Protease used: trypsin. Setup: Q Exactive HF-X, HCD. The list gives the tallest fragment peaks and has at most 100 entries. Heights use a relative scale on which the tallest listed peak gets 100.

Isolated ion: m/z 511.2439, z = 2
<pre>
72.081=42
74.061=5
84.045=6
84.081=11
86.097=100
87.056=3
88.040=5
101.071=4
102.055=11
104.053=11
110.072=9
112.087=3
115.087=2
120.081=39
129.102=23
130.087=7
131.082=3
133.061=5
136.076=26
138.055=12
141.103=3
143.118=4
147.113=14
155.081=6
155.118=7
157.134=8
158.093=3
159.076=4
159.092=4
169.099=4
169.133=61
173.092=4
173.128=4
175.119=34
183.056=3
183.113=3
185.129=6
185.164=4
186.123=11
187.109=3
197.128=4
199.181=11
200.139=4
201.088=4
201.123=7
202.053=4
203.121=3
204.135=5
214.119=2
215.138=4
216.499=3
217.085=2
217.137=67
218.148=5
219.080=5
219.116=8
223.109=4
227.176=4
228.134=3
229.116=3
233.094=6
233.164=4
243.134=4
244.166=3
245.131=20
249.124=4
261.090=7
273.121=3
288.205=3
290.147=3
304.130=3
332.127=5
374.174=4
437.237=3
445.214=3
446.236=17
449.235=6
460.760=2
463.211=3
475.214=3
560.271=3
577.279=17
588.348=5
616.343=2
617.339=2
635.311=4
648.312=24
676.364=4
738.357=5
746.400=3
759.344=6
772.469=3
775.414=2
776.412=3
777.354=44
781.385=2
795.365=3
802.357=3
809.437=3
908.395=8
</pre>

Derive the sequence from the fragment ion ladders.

The precursor at m/z 511.2439 with charge 2+ has a neutral mass of 1020.473 Da.

y series, C-terminal end first, starting from the mass of water plus a proton (19.018):
y1 175.119: +156.101 = R
y2 290.147: +115.028 = D
y ion 446.236: +156.089 = possibly R, or G + V
y ion 577.279: +131.043 = M
y ion 648.312: +71.033 = A
y ion 777.354: +129.042 = E
y ion 908.395: +131.041 = M
Last y ion to MH+: 113.09 = L/I

b series, read from the N-terminus, starting from a proton (1.007):
b2 245.131: +244.124 = possibly F + P, or L/I + M
b3 374.174: +129.043 = E
b4 445.214: +71.040 = A

So far the sequence reads LMEAM<gap 156.089>DR, with masses in place of the unread parts. L is written for L/I.

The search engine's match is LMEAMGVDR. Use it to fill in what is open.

- GV: calculated 156.090, observed 156.089
Whole peptide: calculated 1020.473 Da, measured 1020.473.

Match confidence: 99%
Fragment ions:
- imm. V, 72.081
- imm. E-H2O, 84.045
- imm. L/I, 86.097
- imm. D, 88.040
- imm. E, 102.055
- imm. M, 104.053
- imm. R-NH3, 112.087
- y1-NH3+, 158.093
- internal EA-CO, 173.092
- y1+, 175.119
- internal EA, 201.088
- a2+, 217.137
- internal ME-CO, 233.094
- b2+, 245.131
- internal ME, 261.090
- y2-NH3+, 273.121
- y2+, 290.147
- internal MEA, 332.127
- b3+, 374.174
- b4+, 445.214
- y4+, 446.236
- y5+, 577.279
- y6+, 648.312
- y7-H2O+, 759.344
- y7+, 777.354
- y8+, 908.395